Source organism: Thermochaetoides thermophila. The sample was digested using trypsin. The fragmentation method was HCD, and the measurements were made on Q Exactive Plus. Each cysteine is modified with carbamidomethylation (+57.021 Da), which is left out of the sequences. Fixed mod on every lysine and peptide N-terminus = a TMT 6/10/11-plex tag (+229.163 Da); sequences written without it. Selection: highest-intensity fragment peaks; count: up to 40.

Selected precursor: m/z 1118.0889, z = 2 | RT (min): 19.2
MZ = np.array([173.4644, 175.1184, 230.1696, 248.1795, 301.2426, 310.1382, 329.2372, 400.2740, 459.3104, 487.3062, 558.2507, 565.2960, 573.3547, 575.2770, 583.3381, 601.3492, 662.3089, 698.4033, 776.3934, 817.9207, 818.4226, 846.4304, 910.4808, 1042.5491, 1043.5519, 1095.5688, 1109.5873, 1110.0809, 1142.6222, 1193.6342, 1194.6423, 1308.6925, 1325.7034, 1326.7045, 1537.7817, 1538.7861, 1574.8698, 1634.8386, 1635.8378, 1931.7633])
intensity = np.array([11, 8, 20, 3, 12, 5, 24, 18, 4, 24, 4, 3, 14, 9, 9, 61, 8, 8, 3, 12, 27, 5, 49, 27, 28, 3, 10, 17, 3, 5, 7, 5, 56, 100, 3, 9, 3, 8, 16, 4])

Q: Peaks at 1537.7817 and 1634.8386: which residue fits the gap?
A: It works out to 97.0569, which fits proline (P) (residue mass 97.0528).

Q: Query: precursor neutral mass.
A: 2234.163 Da, the result of (m/z minus 1.00728) times 2.

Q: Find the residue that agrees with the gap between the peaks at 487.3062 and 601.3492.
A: Observed difference: 114.0430. Matching residue: asparagine (N). Residue mass: 114.0429.

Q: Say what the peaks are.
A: 175.1184: y1+; 575.2770: y5+; 662.3089: y6+; 846.4304: y8+; 1042.5491: y10+; 1325.7034: y13+; 1537.7817: y15+; 1634.8386: y16+; 817.9207: y16++; 329.2372: b1+; 400.2740: b2+; 487.3062: b3+; 601.3492: b4+; 698.4033: b5+; 910.4808: b7+; 1193.6342: b10+; 558.2507: y5-NH3+; 583.3381: b4-H2O+; 301.2426: a1+; 459.3104: a3+; 573.3547: a4+; 1109.5873: parent-NH3++; 310.1382: int. PPD; 230.1696: intact tag; 1043.5519: y10+ isotope; 1110.0809: parent-NH3++ isotope; 1194.6423: b10+ isotope

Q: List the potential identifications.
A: VASNPPDPSVPVAISPSSER 99%

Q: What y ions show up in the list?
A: y1, y5, y6, y8, y10, y13, y15 and y16.